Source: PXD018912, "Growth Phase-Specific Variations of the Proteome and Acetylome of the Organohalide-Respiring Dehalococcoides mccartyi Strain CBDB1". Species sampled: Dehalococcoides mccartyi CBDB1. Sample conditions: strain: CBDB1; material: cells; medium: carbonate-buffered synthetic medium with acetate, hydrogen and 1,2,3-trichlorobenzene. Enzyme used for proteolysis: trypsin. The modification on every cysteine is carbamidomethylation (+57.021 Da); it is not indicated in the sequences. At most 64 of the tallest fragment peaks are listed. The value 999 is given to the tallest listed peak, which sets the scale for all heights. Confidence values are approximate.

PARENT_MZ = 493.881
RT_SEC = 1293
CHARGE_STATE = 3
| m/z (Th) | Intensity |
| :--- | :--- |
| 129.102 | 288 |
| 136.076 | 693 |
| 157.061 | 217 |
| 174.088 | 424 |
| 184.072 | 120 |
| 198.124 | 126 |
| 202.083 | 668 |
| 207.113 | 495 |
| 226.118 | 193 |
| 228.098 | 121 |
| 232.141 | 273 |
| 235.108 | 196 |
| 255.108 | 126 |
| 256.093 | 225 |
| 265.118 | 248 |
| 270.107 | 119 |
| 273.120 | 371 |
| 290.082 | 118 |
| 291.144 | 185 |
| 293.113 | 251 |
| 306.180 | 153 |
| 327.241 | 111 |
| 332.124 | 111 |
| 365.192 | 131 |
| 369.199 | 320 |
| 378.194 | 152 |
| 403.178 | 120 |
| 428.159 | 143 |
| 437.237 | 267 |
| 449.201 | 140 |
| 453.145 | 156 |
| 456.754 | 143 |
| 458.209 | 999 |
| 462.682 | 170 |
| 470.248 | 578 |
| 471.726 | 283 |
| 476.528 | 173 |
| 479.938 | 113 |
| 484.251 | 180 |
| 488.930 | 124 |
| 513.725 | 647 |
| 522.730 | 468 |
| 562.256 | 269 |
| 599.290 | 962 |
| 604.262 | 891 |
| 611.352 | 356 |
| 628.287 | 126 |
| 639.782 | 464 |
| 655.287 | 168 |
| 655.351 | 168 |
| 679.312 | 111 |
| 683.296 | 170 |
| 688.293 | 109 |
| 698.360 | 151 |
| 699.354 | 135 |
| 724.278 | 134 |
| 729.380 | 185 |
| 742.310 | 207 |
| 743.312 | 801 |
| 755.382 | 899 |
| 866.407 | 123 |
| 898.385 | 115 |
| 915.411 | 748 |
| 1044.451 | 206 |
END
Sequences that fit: {"NSAYECGVETHGR": "99%"}
PTMs: only the fixed ones; Theoretical neutral mass: 1478.6208 Da; Explained intensity: 67%
Assigned peaks: 458.21 [y8++], 599.29 [y5], 755.38 [y7], 604.26 [y10++], 915.41 [y8], 136.08 [imm Y], 202.08 [b2], 513.73 [y9-H2O++], 470.25 [y4], 207.11 [AY-CO internal], 522.73 [y9++], 639.78 [y11++], 174.09 [a2], 273.12 [b3], 369.20 [y3], 232.14 [y2], 293.11 [YE internal], 265.12 [YE-CO internal], 256.09 [b3-NH3], 1044.45 [y9], 235.11 [AY internal], 291.14 [y5-H2O++], 683.30 [y12++], 453.15 [YEC internal], 378.19 [y7++], 698.36 [y6], 449.20 [y8-H2O++], 255.11 [b3-H2O], 184.07 [b2-H2O], 403.18 [y10+++], 290.08 [EC internal], 898.39 [y8-NH3]